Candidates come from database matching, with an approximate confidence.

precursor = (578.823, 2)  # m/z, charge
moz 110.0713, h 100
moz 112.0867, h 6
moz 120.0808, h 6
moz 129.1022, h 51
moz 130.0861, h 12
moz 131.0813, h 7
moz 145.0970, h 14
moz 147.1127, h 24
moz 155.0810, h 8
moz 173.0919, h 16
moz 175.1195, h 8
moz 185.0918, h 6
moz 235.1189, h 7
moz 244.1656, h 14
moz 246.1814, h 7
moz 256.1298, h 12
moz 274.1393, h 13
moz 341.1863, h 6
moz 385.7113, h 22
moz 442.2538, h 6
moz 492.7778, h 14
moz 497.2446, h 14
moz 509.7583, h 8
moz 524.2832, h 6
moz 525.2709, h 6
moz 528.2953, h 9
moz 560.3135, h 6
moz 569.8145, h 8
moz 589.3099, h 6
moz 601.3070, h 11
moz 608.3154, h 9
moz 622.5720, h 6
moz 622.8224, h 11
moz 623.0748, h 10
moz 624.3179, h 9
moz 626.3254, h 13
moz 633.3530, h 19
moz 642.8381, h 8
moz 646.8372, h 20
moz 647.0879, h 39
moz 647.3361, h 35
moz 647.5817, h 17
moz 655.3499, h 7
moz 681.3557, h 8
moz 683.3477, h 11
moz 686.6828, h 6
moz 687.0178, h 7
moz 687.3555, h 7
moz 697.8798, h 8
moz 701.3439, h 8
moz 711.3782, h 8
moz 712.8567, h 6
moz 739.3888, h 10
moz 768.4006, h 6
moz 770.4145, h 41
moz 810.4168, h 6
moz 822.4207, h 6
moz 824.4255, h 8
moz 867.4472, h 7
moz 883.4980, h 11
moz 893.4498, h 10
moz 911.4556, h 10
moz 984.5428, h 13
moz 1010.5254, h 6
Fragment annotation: 147.1127 (y1), 246.1814 (y2), 633.3530 (y6), 770.4145 (y7), 385.7113 (y7++), 883.4980 (y8), 442.2538 (y8++), 984.5428 (y9), 492.7778 (y9++), 528.2953 (y10++), 173.0919 (b2), 274.1393 (b3), 524.2832 (b5), 911.4556 (b9), 1010.5254 (b10), 129.1022 (y1-H2O), 130.0861 (y1-NH3), 155.0810 (b2-H2O), 256.1298 (b3-H2O), 893.4498 (b9-H2O), 145.0970 (a2), 569.8145 (precursor-H2O++), 110.0713 (imm H)
Plausible peptides:
  TATIHNTTAVK [confident, 99%]
Modified residues: none; Formula: C49H85N15O17; Explained intensity: 52%; Bond coverage: 7 of 10; Species: Akkermansia muciniphila; Measured neutral mass: 1155.631 Da; Cleavage: one end was not made by the enzyme; Order not fixed by the main ion series: N6-A9

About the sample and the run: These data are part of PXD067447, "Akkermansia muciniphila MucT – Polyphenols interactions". The sample was sourced from Akkermansia muciniphila ATCC BAA-835. The sample: strain: MucT (ATCC BAA-835); material: cells; medium: basal medium; treatment: vehicle control; time: 12 h. Digestion of the proteins employed trypsin. Data were collected with HCD fragmentation on Orbitrap Exploris 480.